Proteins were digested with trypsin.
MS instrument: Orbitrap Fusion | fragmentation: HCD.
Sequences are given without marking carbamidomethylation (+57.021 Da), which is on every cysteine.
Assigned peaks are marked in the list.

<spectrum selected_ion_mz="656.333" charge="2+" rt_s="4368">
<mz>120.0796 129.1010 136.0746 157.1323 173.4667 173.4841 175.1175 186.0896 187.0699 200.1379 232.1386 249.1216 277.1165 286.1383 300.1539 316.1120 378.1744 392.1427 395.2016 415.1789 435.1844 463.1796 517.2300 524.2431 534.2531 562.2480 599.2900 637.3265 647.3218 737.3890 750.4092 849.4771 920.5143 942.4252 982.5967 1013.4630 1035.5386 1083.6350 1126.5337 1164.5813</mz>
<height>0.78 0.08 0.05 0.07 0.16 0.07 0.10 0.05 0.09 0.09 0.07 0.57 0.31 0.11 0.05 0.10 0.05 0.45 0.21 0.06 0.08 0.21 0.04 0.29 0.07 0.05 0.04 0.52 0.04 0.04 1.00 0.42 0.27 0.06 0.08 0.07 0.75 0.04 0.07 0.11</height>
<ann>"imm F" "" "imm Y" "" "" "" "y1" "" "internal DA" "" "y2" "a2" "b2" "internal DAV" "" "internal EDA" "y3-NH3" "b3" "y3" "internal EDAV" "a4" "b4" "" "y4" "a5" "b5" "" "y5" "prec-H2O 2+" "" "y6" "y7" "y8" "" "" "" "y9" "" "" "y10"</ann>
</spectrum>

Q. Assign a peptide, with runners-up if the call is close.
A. FEDAVLLEYGR - 0.99

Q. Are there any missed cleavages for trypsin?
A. None.